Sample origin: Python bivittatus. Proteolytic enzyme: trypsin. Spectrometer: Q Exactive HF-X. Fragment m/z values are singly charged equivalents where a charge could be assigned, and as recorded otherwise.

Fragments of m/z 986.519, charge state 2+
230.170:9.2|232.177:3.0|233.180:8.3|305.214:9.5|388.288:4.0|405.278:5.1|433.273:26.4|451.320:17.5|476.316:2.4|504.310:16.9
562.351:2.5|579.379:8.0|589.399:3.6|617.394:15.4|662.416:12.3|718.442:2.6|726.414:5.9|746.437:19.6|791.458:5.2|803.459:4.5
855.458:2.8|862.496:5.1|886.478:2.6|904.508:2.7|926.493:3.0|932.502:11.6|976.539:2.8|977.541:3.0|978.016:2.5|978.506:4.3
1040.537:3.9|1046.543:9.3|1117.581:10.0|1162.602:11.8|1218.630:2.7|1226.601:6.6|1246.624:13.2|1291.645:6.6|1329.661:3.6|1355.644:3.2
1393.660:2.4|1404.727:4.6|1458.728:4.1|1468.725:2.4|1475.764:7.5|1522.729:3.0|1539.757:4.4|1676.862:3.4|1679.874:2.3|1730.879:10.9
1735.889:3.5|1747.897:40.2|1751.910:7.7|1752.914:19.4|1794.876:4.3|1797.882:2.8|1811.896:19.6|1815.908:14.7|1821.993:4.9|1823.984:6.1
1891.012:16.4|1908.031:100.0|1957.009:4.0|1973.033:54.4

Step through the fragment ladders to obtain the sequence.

The neutral mass is 1971.023 Da for the 2+ precursor at m/z 986.519.

y ladder, starting at 19.018 for water plus a proton, read from the C-terminus:
y1 451.320: +432.302 = K(+304.21)
y2 579.379: +128.059 = Q
y3 726.414: +147.035 = M(+15.99)
y4 855.458: +129.044 = E
y5 926.493: +71.035 = A
y6 1040.537: +114.044 = N
y 1226.601: +186.064 = a gap that may be W, or A + D, or E + G (this step gives no order)
y 1355.644: +129.043 = E
y 1468.725: +113.081 = L/I
y 1539.757: +71.032 = A
Subtract the last y ion from the whole peptide (MH+): 432.27 = Q with the terminal +304.21

Reading the b ions from the N-terminus, with a proton (1.007) as the start:
b1 433.273: +432.266 = Q with the terminal +304.21
b2 504.310: +71.037 = A
b3 617.394: +113.084 = L/I
b4 746.437: +129.043 = E
b5 803.459: +57.022 = G
b6 932.502: +129.043 = E
b7 1046.543: +114.041 = N
b8 1117.581: +71.038 = A
b9 1246.624: +129.043 = E
b10 1393.660: +147.036 = M(+15.99)
From the final b ion to the full peptide (MH+, water subtracted): 560.36 = a gap that may be K(+304.21) + Q (this step gives no order)

Assigned peptide [+304.2071]-QALEGENAEM[+15.9949]QK[+304.2071], theoretical mass 1971.023 Da. Telling L from I takes more than these masses.

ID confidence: firm, 99%
Ion assignments: [(305.21, "whole tag"), (405.28, "a(1)"), (433.27, "b(1)"), (451.32, "y(1)"), (476.32, "a(2)"), (504.31, "b(2)"), (562.35, "y(2)-NH3"), (579.38, "y(2)"), (589.40, "a(3)"), (617.39, "b(3)"), (662.42, "y(3)-CH4SO"), (718.44, "a(4)"), (726.41, "y(3)"), (746.44, "b(4)"), (791.46, "y(4)-CH4SO"), (803.46, "b(5)"), (855.46, "y(4)"), (862.50, "y(5)-CH4SO"), (904.51, "a(6)"), (926.49, "y(5)"), (932.50, "b(6)"), (976.54, "y(6)-CH4SO"), (977.54, "y(6)-CH4SO M+1"), (1040.54, "y(6)"), (1046.54, "b(7)"), (1117.58, "b(8)"), (1162.60, "y(8)-CH4SO"), (1218.63, "a(9)"), (1226.60, "y(8)"), (1246.62, "b(9)"), (1291.65, "y(9)-CH4SO"), (1329.66, "b(10)-CH4SO"), (1355.64, "y(9)"), (1393.66, "b(10)"), (1404.73, "y(10)-CH4SO"), (1468.73, "y(10)"), (1475.76, "y(11)-CH4SO"), (1522.73, "y(11)-NH3"), (1539.76, "y(11)")]